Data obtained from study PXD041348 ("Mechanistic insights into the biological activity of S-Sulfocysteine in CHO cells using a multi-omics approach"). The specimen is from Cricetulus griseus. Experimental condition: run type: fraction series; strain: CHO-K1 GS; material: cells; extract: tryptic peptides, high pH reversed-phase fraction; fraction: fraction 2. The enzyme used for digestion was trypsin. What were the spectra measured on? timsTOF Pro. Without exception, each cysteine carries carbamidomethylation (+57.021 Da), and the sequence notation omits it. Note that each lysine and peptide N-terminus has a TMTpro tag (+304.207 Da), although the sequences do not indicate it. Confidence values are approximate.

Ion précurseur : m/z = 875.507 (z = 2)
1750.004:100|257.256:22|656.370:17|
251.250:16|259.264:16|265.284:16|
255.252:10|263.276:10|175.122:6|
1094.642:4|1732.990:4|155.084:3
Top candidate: NQKDPGVLDR
Posterior probability: 0.60
Observed mass: 1748.999 Da
Peak identities: y1+ 175.122, y6+ 656.370, b4+ 1094.642, precursor+ 1750.004